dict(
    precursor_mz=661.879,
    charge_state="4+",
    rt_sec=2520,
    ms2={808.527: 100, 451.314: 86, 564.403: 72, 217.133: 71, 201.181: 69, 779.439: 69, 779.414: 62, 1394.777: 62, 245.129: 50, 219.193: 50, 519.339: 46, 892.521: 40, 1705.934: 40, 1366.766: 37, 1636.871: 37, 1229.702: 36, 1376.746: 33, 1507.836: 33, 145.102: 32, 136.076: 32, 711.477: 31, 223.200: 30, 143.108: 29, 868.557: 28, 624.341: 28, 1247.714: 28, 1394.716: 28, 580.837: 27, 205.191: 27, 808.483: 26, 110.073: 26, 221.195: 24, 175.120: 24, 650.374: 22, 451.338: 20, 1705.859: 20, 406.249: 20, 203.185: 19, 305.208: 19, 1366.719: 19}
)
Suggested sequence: [+304.2054]-K[+304.2054]MYESFIESLPFLK[+304.2054]
Confidence: probable
Competing matches: none
PTMs: an iTRAQ 8-plex tag on the N-terminus, an iTRAQ 8-plex tag on K1 and an iTRAQ 8-plex tag on K14
Chemical formula: C104[13C]21H198N25[15N]3O31S
Intensity explained: 54%
Source protein: Cyclic nucleotide-binding domain-containing protein (PRKAR2B, A0ABI7XAI9)
Protein's organism: Felis catus
Measured neutral mass: 2643.487 Da
Stretches of unproven order: K1-M2, Y3-E4, S9-L10
Labelled peaks: 136.08 (Y immonium) | 217.13 (internal PF-CO) | 245.13 (internal PF) | 451.31 (y1) | 564.40 (y2) | 580.84 (b4++) | 624.34 (b5++) | 711.48 (y3) | 808.53 (y4) | 868.56 (b2) | 1229.70 (b5-H2O) | 1247.71 (b5) | 1366.77 (a6) | 1376.75 (b6-H2O) | 1394.78 (b6) | 1507.84 (b7) | 1636.87 (b8) | 1705.93 (b9-H2O)

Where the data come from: The material is from Felis catus. Conditions of this sample: time: 7 days post-infection. The proteins were cleaved with trypsin. The mass spectrometer used for acquisition was TripleTOF 5600.